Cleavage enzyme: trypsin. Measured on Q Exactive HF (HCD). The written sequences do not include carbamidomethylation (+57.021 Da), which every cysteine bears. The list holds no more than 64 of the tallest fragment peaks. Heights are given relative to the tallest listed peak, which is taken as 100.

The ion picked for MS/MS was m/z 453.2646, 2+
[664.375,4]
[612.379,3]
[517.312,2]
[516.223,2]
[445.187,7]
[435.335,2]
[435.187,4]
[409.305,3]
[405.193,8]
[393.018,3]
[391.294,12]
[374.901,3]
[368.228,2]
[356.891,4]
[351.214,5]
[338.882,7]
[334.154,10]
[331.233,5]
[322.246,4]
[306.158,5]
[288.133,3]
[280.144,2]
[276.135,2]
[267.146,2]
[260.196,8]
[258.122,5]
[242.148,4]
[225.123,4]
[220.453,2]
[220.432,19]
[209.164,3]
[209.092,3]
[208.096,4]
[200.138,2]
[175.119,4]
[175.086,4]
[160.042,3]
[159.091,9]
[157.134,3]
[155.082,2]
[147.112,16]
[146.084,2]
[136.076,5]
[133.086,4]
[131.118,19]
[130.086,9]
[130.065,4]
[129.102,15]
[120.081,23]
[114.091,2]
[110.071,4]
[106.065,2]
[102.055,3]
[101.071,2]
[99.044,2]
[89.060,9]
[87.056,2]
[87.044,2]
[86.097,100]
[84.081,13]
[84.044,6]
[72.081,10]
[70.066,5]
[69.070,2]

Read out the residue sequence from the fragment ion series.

The neutral mass is 904.515 Da for the 2+ precursor at m/z 453.2646.

The y ions, taken from the C-terminus, build up from water plus a proton (19.018):
y1 147.112: +128.094 = K
y2 260.196: +113.084 = L/I
y3 331.233: +71.037 = A
y4 517.312: +186.079 = W
y5 664.375: +147.063 = F
Spacing between the final y ion and MH+: 241.15 = a gap that may be L/I + Q (this step gives no order)

These steps get as far as <241.15>FWALK, leaving the gaps open. Any L could be I.

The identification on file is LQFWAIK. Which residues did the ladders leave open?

- LQ: calculated 241.143, observed 241.15
The peptide's calculated mass is 904.517 Da.

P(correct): 0.99
Assignments:
| m/z | ion |
|---|---|
| 147.112 | y1 |
| 260.196 | y2 |
| 331.233 | y3 |
| 517.312 | y4 |
| 664.375 | y5 |
| 242.148 | b2 |
| 129.102 | y1-H2O |
| 130.086 | y1-NH3 |
| 225.123 | b2-NH3 |
| 258.122 | int WA |
| 276.135 | int QF |
| 306.158 | int FW-CO |
| 334.154 | int FW |
| 405.193 | int FWA |
| 84.044 | imm(Q-NH3) |
| 84.081 | imm(K-NH3) |
| 86.097 | imm(L/I) |
| 101.071 | imm(Q) |
| 120.081 | imm(F) |
| 159.091 | imm(W) |